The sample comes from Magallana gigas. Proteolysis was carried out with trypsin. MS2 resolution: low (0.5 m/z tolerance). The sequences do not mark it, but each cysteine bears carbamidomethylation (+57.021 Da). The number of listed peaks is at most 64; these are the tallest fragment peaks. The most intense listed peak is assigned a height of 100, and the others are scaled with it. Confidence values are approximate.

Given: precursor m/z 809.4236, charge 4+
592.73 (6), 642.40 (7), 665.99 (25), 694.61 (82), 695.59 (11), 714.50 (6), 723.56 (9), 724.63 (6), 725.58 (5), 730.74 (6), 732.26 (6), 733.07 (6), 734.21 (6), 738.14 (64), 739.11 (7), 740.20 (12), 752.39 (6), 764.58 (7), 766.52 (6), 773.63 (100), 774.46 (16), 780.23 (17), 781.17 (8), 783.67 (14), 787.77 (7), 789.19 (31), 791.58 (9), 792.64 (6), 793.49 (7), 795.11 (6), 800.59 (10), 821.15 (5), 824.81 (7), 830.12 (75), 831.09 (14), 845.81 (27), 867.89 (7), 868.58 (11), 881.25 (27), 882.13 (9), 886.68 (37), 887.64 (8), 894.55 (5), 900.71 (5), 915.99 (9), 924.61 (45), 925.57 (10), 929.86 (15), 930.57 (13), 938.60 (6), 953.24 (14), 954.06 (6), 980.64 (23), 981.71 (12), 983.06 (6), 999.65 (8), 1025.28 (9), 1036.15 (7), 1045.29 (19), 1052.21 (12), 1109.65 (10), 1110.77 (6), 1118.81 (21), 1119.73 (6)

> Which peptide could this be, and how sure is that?
SVKDLVMLLFETSLLASGFSLEEPGTHASR
Posterior probability: 99%

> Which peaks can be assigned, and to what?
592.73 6 ?
642.40 7 b6+
665.99 25 y12++
694.61 82 y13++
695.59 11 ?
714.50 6 ?
723.56 9 ?
724.63 6 ?
725.58 5 ?
730.74 6 ?
732.26 6 ?
733.07 6 ?
734.21 6 ?
738.14 64 y14++
739.11 7 ?
740.20 12 ?
752.39 6 ?
764.58 7 ?
766.52 6 ?
773.63 100 y15++
774.46 16 ?
780.23 17 ?
781.17 8 ?
783.67 14 ?
787.77 7 ?
789.19 31 b14++
791.58 9 ?
792.64 6 ?
793.49 7 ?
795.11 6 ?
800.59 10 ?
821.15 5 ?
824.81 7 ?
830.12 75 y16++
831.09 14 ?
845.81 27 b15++
867.89 7 ?
868.58 11 b8-H2O+
881.25 27 b16++
882.13 9 ?
886.68 37 y17++
887.64 8 ?
894.55 5 ?
900.71 5 ?
915.99 9 ?
924.61 45 b17++
925.57 10 ?
929.86 15 ?
930.57 13 ?
938.60 6 ?
953.24 14 b18++
954.06 6 ?
980.64 23 y19++
981.71 12 ?
983.06 6 ?
999.65 8 b9+
1025.28 9 ?
1036.15 7 ?
1045.29 19 y20++
1052.21 12 ?
1109.65 10 ?
1110.77 6 ?
1118.81 21 y21++
1119.73 6 ?

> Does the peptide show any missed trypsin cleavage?
1, namely after K3.